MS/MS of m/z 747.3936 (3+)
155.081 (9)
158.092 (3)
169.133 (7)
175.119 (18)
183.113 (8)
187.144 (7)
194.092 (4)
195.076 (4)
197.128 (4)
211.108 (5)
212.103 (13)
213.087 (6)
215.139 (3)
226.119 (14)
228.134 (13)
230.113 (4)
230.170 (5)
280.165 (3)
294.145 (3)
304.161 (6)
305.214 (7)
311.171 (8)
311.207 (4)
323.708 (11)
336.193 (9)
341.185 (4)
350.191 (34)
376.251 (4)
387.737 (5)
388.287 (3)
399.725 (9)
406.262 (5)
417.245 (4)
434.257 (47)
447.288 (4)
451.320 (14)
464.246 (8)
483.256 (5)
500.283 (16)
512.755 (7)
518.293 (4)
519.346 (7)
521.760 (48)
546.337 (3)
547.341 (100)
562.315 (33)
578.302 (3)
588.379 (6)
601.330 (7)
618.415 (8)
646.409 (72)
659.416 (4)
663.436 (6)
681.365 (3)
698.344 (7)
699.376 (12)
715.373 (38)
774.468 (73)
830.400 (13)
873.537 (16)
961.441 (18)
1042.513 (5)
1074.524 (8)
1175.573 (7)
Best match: (tmtpro)-ELVQVQTLM(ox)DNMTLER
Confidence: fair, 80%
Not ruled out: (tmtpro)-ELVQVQTLMDNM(ox)TLER - speculative, 20%
Too few site-determining ions to place the modification firmly.
Protein match: Early endosome antigen 1 (Eea1, A0A8I6AIN6)
Location: 376-391
Taxon: Rattus norvegicus
Neutral mass: 2239.159 Da
Fragment ions (first sequence):
b2	547.341
b4	774.468
b3	646.409
b1	434.257
y8-CH4SO	961.441
y1	175.119
y4-H2O	500.283
b5	873.537
int VQ	228.134
int QT-H2O	212.103
a3	618.415
y9-CH4SO	1074.524
cleaved tag	305.214
y10-CH4SO	1175.573
int TL-CO	187.144
a2	519.346
y2	304.161
a1	406.262
y3	417.245
y4	518.293
int TL-H2O	197.128
int QT	230.113
int TL	215.139
y1-NH3	158.092

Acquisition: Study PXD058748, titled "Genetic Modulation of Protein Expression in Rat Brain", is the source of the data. The biological material was derived from Rattus norvegicus. The sample: material: whole brain. Enzymatic digestion was performed using trypsin. Fragment spectra were generated by HCD and measured on Orbitrap Fusion.